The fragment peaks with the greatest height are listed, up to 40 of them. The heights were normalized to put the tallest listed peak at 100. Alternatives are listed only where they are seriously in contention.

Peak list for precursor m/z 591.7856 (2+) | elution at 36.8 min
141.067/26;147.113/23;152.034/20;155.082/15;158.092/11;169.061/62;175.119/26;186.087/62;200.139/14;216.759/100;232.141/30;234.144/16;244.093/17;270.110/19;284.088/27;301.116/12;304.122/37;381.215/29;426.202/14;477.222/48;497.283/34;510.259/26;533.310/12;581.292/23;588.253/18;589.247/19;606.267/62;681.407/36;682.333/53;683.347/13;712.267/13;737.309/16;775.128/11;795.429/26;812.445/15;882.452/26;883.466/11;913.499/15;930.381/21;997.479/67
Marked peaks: {"147.113": "y1", "158.092": "a2", "169.061": "b2-NH3", "186.087": "b2", "234.144": "y2", "244.093": "int QD", "284.088": "b3-NH3", "301.116": "b3", "381.215": "y3", "510.259": "y4", "581.292": "y5", "682.333": "y6", "795.429": "y7", "882.452": "y8", "997.479": "y9"}
Suggested sequence: GQDSLTAEFSK (0.99)
Mods: none | Monoisotopic mass: 1181.5564 Da | Mass error: +0.2 ppm | Matched intensity: 43% | Bond coverage: 9 of 10 | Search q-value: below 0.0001 | From protein: E3 SUMO-protein ligase RanBP2 (RANBP2, P48820) | Protein positions: 911-921 | Neutral mass: 1181.557 Da | Order not fixed by the main ion series: G1-Q2
Looks chimeric with: GPDTMALPQPR (2+, m/z 591.80): b2 155.082, y1 175.119, b3 270.110, y4 497.283, y6 681.407, y7 812.445

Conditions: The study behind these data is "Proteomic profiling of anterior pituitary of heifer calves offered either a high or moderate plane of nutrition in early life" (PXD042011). Sampled organism(s): Bos taurus. The sample: material: anterior pituitary; treatment: high plane of nutrition; time: 21 weeks of age. The proteins were cleaved with trypsin. The peptide ions were fragmented by HCD; the mass spectrometer was Q Exactive HF.